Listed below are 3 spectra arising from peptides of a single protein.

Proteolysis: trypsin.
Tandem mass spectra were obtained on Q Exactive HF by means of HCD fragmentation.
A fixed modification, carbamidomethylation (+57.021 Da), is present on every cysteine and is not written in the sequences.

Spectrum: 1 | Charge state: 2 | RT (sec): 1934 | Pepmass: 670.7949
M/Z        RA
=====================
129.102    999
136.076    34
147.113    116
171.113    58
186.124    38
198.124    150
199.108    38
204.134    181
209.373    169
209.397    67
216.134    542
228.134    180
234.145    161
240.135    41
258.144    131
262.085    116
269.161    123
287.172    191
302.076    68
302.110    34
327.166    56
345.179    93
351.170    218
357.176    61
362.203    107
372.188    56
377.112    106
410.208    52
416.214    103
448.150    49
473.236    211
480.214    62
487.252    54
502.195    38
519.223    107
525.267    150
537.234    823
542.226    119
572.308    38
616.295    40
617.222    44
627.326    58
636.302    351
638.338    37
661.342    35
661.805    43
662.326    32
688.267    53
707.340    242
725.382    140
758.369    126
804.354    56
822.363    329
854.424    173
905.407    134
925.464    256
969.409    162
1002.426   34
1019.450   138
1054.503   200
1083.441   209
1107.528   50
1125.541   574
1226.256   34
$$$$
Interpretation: SGINM(ox)DAVGEM(ox)GK [near certain]
Annotation: 129.102 [y1-H2O] | 147.113 [y1] | 186.124 [y2-H2O] | 204.134 [y2] | 228.134 [internal AVG] | 240.135 [b3-H2O] | 258.144 [b3] | 351.170 [y3] | 357.176 [internal AVGE] | 372.188 [b4] | 377.112 [internal NM(ox)D] | 448.150 [internal NM(ox)DA] | 473.236 [y5-CH4SO] | 480.214 [y4] | 502.195 [b5-NH3] | 519.223 [b5] | 537.234 [y5] | 542.226 [y10²⁺] | 617.222 [b6-NH3] | 636.302 [y6] | 688.267 [b7-NH3] | 707.340 [y7] | 758.369 [y8-CH4SO] | 804.354 [b8] | 822.363 [y8] | 905.407 [y9-CH4SO] | 969.409 [y9] | 1019.450 [y10-CH4SO] | 1083.441 [y10]
Looks chimeric with: SKAEAESLYQSK, charge 2, m/z 670.84; its peaks: 216.134 [b2] | 234.145 [y2] | 287.172 [b3] | 362.203 [y3] | 416.214 [b4] | 487.252 [b5] | 525.267 [y4] | 616.295 [b6] | 725.382 [y6] | 854.424 [y7] | 925.464 [y8] | 1054.503 [y9] | 1107.528 [b10] | 1125.541 [y10]

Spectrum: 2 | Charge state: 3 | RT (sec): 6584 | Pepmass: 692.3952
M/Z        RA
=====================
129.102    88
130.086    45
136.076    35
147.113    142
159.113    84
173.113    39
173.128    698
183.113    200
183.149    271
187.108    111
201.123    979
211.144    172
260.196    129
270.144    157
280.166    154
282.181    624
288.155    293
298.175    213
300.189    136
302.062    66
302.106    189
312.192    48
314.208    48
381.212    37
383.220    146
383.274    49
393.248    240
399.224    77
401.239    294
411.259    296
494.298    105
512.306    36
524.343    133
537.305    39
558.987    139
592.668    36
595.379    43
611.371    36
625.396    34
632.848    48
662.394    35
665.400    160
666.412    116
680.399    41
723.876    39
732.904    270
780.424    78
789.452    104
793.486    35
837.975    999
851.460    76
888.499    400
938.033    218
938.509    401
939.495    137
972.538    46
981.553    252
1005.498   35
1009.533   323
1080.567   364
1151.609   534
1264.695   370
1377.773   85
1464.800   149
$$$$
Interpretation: ISVTPISIIAAASADKNYLK [near certain]
Annotation: 129.102 [y1-H2O] | 130.086 [y1-NH3] | 136.076 [imm(Y)] | 147.113 [y1] | 159.113 [internal SV-CO] | 173.128 [a2] | 183.113 [b2-H2O] | 183.149 [internal PI-CO] | 187.108 [internal SV] | 201.123 [b2] | 211.144 [internal PI] | 260.196 [y2] | 270.144 [internal SVT-H2O] | 280.166 [internal VTP-H2O] | 282.181 [b3-H2O] | 288.155 [internal SVT] | 298.175 [internal VTP] | 300.189 [b3] | 312.192 [internal TPI] | 314.208 [internal ISI] | 399.224 [internal TPIS] | 401.239 [b4] | 411.259 [internal VTPI] | 524.343 [internal PISII] | 537.305 [y4] | 592.668 [y17³⁺] | 595.379 [internal PISIIA] | 611.371 [b6] | 632.848 [y12²⁺] | 665.400 [y5] | 680.399 [b7-H2O] | 732.904 [y14²⁺] | 780.424 [y6] | 789.452 [y15²⁺] | 793.486 [b8-H2O] | 837.975 [y16²⁺] | 851.460 [y7] | 888.499 [y17²⁺] | 938.033 [y18²⁺] | 972.538 [y19-H2O²⁺] | 981.553 [y19²⁺] | 1009.533 [y9] | 1080.567 [y10] | 1151.609 [y11] | 1264.695 [y12] | 1377.773 [y13] | 1464.800 [y14]

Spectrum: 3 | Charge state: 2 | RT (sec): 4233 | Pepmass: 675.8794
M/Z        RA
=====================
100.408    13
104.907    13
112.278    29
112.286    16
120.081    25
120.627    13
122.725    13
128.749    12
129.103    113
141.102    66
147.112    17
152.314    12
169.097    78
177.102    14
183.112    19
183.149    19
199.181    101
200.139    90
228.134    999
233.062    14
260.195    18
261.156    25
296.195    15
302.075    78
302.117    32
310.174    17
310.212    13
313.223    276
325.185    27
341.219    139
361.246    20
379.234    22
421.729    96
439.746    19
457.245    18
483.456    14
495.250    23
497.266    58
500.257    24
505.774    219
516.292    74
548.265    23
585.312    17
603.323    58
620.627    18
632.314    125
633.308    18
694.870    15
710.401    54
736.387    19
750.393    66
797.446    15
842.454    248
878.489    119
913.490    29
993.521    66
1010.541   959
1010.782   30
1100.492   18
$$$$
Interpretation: GGLIPAPIHSFKN [near certain]
Annotation: 120.081 [imm(F)] | 141.102 [internal PA-CO] | 169.097 [internal PA] | 200.139 [a3] | 228.134 [b3] | 261.156 [y2] | 313.223 [a4] | 341.219 [b4] | 379.234 [internal IPAP] | 421.729 [y7²⁺] | 457.245 [y8²⁺] | 497.266 [y9-NH3²⁺] | 500.257 [internal HSFK] | 505.774 [y9²⁺] | 516.292 [internal PAPIH] | 603.323 [internal PAPIHS] | 632.314 [y5] | 710.401 [internal PIHSFK] | 842.454 [y7] | 913.490 [y8] | 993.521 [y9-NH3] | 1010.541 [y9]

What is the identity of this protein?
UPF0210 protein BSQ49_00315 (BSQ49_00315, A0A3Q8CKZ9, Liquorilactobacillus hordei).

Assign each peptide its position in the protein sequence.
ISVTPISIIAAASADKNYLK (75-94), SGINMDAVGEMGK (154-166), GGLIPAPIHSFKN (435-447).

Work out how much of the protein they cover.
Coverage: 46 of 447 residues, 10%.